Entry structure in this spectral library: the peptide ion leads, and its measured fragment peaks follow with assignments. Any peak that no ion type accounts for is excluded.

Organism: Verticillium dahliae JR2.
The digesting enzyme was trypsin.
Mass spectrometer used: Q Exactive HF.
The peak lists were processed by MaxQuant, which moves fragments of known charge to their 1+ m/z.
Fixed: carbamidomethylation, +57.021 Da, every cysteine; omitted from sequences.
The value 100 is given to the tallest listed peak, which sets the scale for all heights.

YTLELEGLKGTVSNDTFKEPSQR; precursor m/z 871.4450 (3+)
[215.140,11.7%] [int. TL]
[237.124,30.2%] [a2]
[243.134,21.2%] [int. LE]
[247.109,27.0%] [b2-H2O]
[265.119,29.3%] [b2]
[344.182,10.6%] [int. TLE]
[356.219,7.6%] [int. LEL]
[360.192,30.2%] [b3-H2O]
[457.265,8.3%] [int. TLEL]
[487.264,100.0%] [y4]
[489.238,8.5%] [b4-H2O]
[507.247,21.5%] [b4]
[616.307,47.8%] [y5]
[744.401,41.3%] [y6]
[847.432,13.0%] [y15^2]
[891.469,30.9%] [y7]
[992.514,24.2%] [y8]
[1118.055,19.6%] [y20^2]
[1174.597,21.1%] [y21^2]
[1308.617,14.4%] [y11]
[1565.755,20.3%] [y14]
[1863.956,42.6%] [y17]
[1974.981,7.1%] [y18-H2O]
[1993.003,52.5%] [y18]
[2106.096,51.2%] [y19]
ID confidence: 0.99

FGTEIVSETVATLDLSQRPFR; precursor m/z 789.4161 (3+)
[175.119,4.2%] [y1]
[201.124,7.0%] [int. TV]
[203.103,4.3%] [int. TE-CO]
[205.097,12.9%] [b2]
[213.087,9.3%] [int. TE-H2O]
[225.123,13.0%] [int. EI-H2O]
[231.097,9.0%] [int. TE]
[243.133,10.5%] [int. EI]
[288.132,11.9%] [b3-H2O]
[306.145,14.4%] [b3]
[417.177,19.6%] [b4-H2O]
[419.240,7.8%] [y3]
[435.186,8.5%] [b4]
[452.263,10.0%] [y7^2]
[530.261,8.0%] [b5-H2O]
[903.518,16.3%] [y7]
[1001.504,4.5%] [y8-NH3]
[1031.054,7.7%] [y18^2]
[1215.655,6.2%] [y10-NH3]
[1503.820,7.7%] [y13]
[1576.807,25.5%] [b15]
[1719.901,82.6%] [y15]
[1818.971,100.0%] [y16]
[1932.057,47.5%] [y17]
[2219.161,7.9%] [y20]
ID confidence: 0.99

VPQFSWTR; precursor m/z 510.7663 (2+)
[72.082,25.1%] [imm V]
[84.045,4.7%] [imm Q-NH3]
[101.072,9.6%] [imm Q]
[120.081,9.7%] [imm F]
[158.092,1.8%] [y1-NH3]
[159.092,6.3%] [imm W]
[169.134,17.3%] [a2]
[175.120,15.6%] [y1]
[197.129,9.8%] [b2]
[198.124,18.2%] [int. PQ-CO]
[226.119,51.9%] [int. PQ]
[259.140,5.7%] [y2-NH3]
[276.167,8.8%] [y2]
[307.177,2.2%] [b3-H2O]
[325.189,1.8%] [b3]
[373.187,8.6%] [int. PQF]
[403.702,6.9%] [y6-H2O^2]
[462.245,9.4%] [y3]
[549.279,39.6%] [y4]
[679.317,1.7%] [y5-NH3]
[696.348,100.0%] [y5]
[806.392,2.3%] [y6-H2O]
[807.385,10.8%] [y6-NH3]
[824.407,61.8%] [y6]
[904.432,20.1%] [y7-NH3]
[921.458,67.7%] [y7]
ID confidence: 0.99